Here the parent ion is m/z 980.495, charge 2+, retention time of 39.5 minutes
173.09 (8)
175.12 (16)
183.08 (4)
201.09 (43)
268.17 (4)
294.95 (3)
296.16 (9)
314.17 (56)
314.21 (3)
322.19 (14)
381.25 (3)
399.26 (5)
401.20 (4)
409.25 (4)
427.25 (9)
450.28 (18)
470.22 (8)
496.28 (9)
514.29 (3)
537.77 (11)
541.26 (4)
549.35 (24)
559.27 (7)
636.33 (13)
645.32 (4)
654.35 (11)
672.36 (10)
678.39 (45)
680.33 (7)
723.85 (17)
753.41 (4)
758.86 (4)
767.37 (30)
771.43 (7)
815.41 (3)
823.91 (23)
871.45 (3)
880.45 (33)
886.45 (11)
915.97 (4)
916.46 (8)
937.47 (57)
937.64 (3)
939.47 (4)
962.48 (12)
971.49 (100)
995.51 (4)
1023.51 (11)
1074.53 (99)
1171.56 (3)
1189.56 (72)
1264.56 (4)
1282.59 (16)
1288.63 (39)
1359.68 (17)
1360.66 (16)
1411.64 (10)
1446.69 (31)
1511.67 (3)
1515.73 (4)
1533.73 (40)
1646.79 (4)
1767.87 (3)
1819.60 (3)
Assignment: EALLSSAVDHGSDEVKFR (99%)
Modifications: none
Theoretical neutral mass: 1958.9698 Da
Bond coverage: 16 of 17
Taxon: Homo sapiens
Neutral mass: 1958.975 Da
Interpreted peaks: a2 at 173.09; y1 at 175.12; b2-H2O at 183.08; b2 at 201.09; b3-H2O at 296.16; b3 at 314.17; int LLS at 314.21; y2 at 322.19; a4 at 399.26; b4-H2O at 409.25; b4 at 427.25; y3 at 450.28; b5-H2O at 496.28; b5 at 514.29; y9++ at 537.77; y4 at 549.35; b7-H2O at 654.35; b7 at 672.36; y5 at 678.39; y12++ at 680.33; y13++ at 723.85; b8-H2O at 753.41; y14-NH3++ at 758.86; y14++ at 767.37; b8 at 771.43; y15++ at 823.91; y16-H2O++ at 871.45; y7 at 880.45; b9 at 886.45; y17++ at 915.97; y8 at 937.47; precursor-H2O++ at 971.49; a10 at 995.51; b10 at 1023.51; y9 at 1074.53; y10-H2O at 1171.56; y10 at 1189.56; b13 at 1282.59; y11 at 1288.63; y12 at 1359.68; b14 at 1411.64; y13 at 1446.69; y14-H2O at 1515.73; y14 at 1533.73; b17-H2O at 1767.87

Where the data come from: Sample species: Homo sapiens. Proteolysis was carried out with trypsin. MS/MS fragmentation: HCD.